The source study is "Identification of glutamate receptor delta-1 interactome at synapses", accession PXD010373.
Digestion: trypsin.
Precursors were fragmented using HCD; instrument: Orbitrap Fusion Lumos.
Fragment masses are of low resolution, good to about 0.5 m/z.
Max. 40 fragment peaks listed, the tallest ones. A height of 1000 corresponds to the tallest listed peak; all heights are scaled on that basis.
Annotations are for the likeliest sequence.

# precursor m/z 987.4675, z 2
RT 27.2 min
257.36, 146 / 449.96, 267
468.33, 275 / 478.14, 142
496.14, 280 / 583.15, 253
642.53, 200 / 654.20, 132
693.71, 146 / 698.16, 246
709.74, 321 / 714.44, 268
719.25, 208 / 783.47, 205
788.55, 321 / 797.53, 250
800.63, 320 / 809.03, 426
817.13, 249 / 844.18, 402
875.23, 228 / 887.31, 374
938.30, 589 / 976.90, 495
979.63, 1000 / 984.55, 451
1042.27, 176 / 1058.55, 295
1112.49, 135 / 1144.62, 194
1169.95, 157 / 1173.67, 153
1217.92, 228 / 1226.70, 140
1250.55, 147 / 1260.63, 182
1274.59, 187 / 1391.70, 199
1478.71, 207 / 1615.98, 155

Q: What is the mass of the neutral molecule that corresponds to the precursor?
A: That works out to 1972.920 Da: (m/z − 1.00728) × 2.

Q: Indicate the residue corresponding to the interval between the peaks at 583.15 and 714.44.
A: A gap of 131.29 fits methionine (M), residue mass 131.04.

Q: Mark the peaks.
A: {"y4": 449.96, "a5": 468.33, "b5-H2O": 478.14, "b5": 496.14, "b6": 583.15, "b7": 714.44, "y8": 844.18, "y17^2+": 887.31, "y10": 1058.55, "b11-H2O": 1112.49, "y11": 1173.67, "y12": 1260.63, "b13": 1274.59, "y13": 1391.70, "y14": 1478.71}

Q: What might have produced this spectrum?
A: LSSAHSMSDLTGSHLSSEK (very high)

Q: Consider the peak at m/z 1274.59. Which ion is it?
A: At m/z 1274.59: b13, corresponding to the first 13 residues (LSSAHSMSDLTGS), charge 1+.

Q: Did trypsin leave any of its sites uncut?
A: The peptide contains none.

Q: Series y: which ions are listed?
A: y4, y8, y10, y11, y12, y13, y14 and y17.